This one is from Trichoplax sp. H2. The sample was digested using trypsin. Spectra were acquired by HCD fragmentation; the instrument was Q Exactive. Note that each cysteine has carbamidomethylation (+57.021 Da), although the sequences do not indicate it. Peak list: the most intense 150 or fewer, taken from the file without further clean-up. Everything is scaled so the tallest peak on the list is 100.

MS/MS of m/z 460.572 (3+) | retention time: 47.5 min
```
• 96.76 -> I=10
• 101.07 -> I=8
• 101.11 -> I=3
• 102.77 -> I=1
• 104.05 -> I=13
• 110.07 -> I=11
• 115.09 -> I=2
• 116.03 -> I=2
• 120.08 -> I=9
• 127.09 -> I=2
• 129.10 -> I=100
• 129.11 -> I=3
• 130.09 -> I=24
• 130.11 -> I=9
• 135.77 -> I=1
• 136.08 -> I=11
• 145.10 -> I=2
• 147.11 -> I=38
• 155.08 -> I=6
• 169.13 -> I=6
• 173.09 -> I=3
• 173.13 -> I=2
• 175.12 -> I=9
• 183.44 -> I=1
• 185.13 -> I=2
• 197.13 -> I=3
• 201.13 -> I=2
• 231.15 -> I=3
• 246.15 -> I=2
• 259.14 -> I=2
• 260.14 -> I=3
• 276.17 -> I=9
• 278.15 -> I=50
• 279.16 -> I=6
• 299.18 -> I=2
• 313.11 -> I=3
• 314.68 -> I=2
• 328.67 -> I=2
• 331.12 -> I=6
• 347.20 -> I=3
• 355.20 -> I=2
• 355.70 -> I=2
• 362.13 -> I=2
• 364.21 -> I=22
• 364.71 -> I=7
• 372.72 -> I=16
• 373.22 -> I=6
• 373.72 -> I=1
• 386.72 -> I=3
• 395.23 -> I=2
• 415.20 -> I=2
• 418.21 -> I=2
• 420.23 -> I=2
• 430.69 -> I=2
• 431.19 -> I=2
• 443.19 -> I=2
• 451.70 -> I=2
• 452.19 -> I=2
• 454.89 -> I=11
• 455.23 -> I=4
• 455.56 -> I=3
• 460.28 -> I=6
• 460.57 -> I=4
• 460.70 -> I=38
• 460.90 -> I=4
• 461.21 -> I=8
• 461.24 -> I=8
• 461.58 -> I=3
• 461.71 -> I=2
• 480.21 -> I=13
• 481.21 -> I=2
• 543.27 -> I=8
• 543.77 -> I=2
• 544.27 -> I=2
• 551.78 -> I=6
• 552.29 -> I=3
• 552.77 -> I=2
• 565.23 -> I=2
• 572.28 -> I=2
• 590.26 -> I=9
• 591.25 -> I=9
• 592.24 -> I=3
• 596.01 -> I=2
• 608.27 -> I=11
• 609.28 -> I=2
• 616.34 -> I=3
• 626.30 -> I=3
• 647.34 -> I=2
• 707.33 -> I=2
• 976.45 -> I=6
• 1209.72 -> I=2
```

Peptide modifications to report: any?
Negative.

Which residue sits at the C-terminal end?
Residue: lysine (K).

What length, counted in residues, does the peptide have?
Number of residues: 12.

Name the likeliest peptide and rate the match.
KFKDGPVQSDMK
Confidence: very strong, 99%

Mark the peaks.
101.07 (immonium Q) | 101.11 (a1) | 104.05 (immonium M) | 120.08 (immonium F) | 127.09 (internal-GP-CO) | 129.10 (y1-H2O) | 130.09 (y1-NH3) | 130.11 (y1-H2O isotope) | 147.11 (y1) | 155.08 (internal-GP) | 169.13 (internal-PV-CO) | 197.13 (internal-PV) | 259.14 (b2-NH3) | 260.14 (y2-H2O) | 276.17 (b2) | 278.15 (y2) | 279.16 (y2 isotope) | 313.11 (internal-QSD-H2O) | 328.67 (b6-NH3++) | 331.12 (internal-QSD) | 386.72 (b7++) | 454.89 (precursor-NH3+++) | 455.23 (precursor-NH3+++ isotope) | 455.56 (precursor-NH3+++ 2nd isotope) | 460.57 (precursor+++) | 460.90 (precursor+++ isotope) | 480.21 (y4) | 481.21 (y4 isotope) | 543.27 (b10-NH3++) | 543.77 (b10-NH3++ isotope) | 544.27 (b10-NH3++ 2nd isotope) | 551.78 (b10++) | 552.77 (y10++) | 590.26 (y5-H2O) | 591.25 (y5-NH3) | 608.27 (y5) | 609.28 (y5 isotope) | 626.30 (y11++) | 707.33 (y6) | 976.45 (y9)